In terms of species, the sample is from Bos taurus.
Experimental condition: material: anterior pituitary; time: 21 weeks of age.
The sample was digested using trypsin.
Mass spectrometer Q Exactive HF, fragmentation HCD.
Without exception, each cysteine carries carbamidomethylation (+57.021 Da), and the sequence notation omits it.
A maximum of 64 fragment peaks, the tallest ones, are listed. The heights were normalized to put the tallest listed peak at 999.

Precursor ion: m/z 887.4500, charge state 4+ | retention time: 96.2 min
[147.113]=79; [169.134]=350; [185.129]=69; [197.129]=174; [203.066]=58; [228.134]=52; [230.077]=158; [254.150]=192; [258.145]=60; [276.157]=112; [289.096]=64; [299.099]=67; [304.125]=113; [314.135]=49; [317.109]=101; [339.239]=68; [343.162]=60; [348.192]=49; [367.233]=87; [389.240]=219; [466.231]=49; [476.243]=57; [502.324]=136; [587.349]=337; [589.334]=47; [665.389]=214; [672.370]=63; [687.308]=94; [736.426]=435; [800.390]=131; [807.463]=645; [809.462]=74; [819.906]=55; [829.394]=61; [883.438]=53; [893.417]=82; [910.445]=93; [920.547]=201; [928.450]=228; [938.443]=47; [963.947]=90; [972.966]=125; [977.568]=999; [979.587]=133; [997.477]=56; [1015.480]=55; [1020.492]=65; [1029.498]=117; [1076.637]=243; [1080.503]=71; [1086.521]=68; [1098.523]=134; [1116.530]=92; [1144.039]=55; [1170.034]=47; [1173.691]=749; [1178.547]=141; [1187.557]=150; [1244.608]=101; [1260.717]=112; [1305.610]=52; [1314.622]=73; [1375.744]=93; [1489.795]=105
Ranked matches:
1. ESGYLHIQSTKPDTVGCALNDSPVGLAAYILEK	99%
Molecular formula: C156H248N40O52S
Monoisotopic mass: 3545.7712 Da
Precursor mass error: -0.1 ppm
Share of listed intensity explained: 88%
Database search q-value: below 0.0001
From protein: Epoxide hydrolase 1 (EPHX1, A0A3Q1M9R4)
Stretches of unproven order: E1-H6, K11-A18
Peak assignments:
147.113,y1 +K
276.157,y2 +E
389.240,y3 +L
502.324,y4 +I
665.389,y5 +Y
736.426,y6 +A
807.463,y7 +A
920.547,y8 +L
977.568,y9 +G
1076.637,y10 +V
1173.691,y11 +P
587.349,y11++
1260.717,y12 +S
1375.744,y13 +D
1489.795,y14 +N
687.308,b6
800.390,b7 +I
928.450,b8 +Q
1015.480,b9 +S
1116.530,b10 +T
972.966,b18++
1029.498,b19++ +L
1086.521,b20++ +N
1144.039,b21++ +D
1187.557,b22++ +S
258.145,y2-H2O
910.445,b8-H2O
997.477,b9-H2O
1098.523,b10-H2O
819.906,b15-H2O++
963.947,b18-H2O++
1020.492,b19-H2O++
1178.547,b22-H2O++
1305.610,b25-NH3++
169.134,int(PV-CO)
185.129,int(AL)
197.129,int(PV)
203.066,int(DS)
228.134,int(LN)
230.077,int(ND)
254.150,int(PVG)
289.096,int(GCA)
299.099,int(NDS-H2O)
314.135,int(PDT)
317.109,int(NDS)
343.162,int(LND)
348.192,int(AYI)
367.233,int(PVGL)